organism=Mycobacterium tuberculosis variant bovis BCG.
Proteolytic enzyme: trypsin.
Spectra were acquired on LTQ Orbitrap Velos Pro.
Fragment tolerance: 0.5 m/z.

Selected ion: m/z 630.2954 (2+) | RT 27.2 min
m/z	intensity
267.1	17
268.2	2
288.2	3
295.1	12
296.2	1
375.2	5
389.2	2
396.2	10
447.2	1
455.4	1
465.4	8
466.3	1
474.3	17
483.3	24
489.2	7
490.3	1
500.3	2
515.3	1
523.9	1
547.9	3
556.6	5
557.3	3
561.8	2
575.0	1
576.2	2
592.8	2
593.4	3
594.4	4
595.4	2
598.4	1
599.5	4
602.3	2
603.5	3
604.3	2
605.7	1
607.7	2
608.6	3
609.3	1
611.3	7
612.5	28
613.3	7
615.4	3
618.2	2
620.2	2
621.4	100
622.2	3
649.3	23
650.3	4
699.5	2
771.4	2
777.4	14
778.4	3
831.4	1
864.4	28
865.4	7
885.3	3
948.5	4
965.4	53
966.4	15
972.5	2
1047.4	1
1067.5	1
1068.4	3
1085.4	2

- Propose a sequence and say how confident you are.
  1) FFTSQC(cam)NSLR - confident, 99%

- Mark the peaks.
  - 288.2: y2+ +LR
- 375.2: y3+ +S
- 489.2: y4+ +N
- 649.3: y5+ +C(cam)
- 777.4: y6+ +Q
- 389.2: y6++
- 864.4: y7+ +S
- 965.4: y8+ +T
- 295.1: b2+ +FF
- 396.2: b3+ +T
- 483.3: b4+ +S
- 611.3: b5+ +Q
- 771.4: b6+ +C(cam)
- 885.3: b7+ +N
- 1085.4: b9+ +SL
- 948.5: y8-NH3+
- 474.3: y8-H2O++
- 593.4: b5-H2O+
- 594.4: b5-NH3+
- 1068.4: b9-NH3+
- 267.1: a2+
- 621.4: precursor-H2O++
- 490.3: y4+ M+1
- 650.3: y5+ M+1
- 778.4: y6+ M+1
- 865.4: y7+ M+1
- 966.4: y8+ M+1

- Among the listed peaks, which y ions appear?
  y2, y3, y4, y5, y6, y7 and y8.

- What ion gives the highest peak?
  Ion: precursor-H2O++. m/z: 621.4. Corresponds to the whole peptide after loss of water.

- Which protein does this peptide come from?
  Esterase LipW (lipW, A0A2I7W2U0), residues 284 to 293 (other genes whose proteins hold it: 1).